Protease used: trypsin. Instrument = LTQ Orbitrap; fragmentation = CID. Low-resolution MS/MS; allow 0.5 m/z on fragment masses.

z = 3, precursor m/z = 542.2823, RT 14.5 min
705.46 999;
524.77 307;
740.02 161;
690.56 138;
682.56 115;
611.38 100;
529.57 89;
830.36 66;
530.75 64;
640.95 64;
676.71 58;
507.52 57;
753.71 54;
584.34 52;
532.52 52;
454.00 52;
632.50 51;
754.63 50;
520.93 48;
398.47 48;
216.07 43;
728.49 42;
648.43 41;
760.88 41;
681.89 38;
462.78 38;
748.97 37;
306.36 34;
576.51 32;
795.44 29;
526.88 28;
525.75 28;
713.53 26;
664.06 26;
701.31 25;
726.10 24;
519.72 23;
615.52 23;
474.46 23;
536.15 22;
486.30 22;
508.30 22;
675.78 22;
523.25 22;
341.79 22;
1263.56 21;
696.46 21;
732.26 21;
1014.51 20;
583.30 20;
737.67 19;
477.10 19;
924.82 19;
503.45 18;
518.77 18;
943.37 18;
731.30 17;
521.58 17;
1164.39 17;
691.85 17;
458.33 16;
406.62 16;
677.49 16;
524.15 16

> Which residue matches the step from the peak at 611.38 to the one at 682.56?
The gap is 71.18, which matches alanine (A), residue mass 71.04.

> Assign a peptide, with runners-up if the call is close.
SQGGKGGEELAHEVVK
Reliability: very strong

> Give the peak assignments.
611.38 is y5; 306.36 is y5++; 682.56 is y6 +A; 341.79 is y6++; 795.44 is y7 +L; 462.78 is y8++ +E; 584.34 is y11++ +GGE; 648.43 is y12++ +K; 705.46 is y14++ +GG; 216.07 is b2 +SQ; 701.31 is b8; 830.36 is b9 +E; 943.37 is b10 +L; 1014.51 is b11 +A; 576.51 is b12++ +H; 640.95 is b13++ +E; 690.56 is b14++ +V; 740.02 is b15++ +V; 1263.56 is b13-NH3

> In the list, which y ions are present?
y5, y6, y7, y8, y11, y12 and y14.

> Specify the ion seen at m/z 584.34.
The peak at m/z 584.34 is y11++: the last 11 residues (GGEELAHEVVK), charge 2+.